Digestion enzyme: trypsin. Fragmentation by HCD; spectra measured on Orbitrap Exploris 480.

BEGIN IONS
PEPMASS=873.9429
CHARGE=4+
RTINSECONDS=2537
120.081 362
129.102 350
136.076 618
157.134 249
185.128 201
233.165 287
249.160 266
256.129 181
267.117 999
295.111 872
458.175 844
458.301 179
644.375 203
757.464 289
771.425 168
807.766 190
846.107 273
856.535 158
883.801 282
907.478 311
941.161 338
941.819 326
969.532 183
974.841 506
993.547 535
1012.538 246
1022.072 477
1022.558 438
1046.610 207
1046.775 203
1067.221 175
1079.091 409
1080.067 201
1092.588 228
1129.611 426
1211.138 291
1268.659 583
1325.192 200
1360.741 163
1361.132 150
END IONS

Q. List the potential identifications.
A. MYYITTAIDYTNGPPHIGHAYEKVLADVLAR (confidence 0.90)

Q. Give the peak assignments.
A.
- 267.12: a2
- 295.11: b2
- 458.18: b3
- 136.08: imm. Y
- 1268.66: y23^2
- 993.55: y18^2
- 974.84: y27^3
- 1022.07: y19^2
- 1129.61: y21^2
- 1079.09: y20^2
- 941.16: y26^3
- 907.48: y25^3
- 1211.14: y22^2
- 757.46: y7
- 883.80: y24^3
- 846.11: y23^3
- 157.13: int AI-CO
- 1012.54: y28^3
- 644.38: y6
- 185.13: int AI
- 1325.19: y24^2
- 807.77: y22^3
- 458.30: y4
- 771.43: y14^2
- 856.54: y8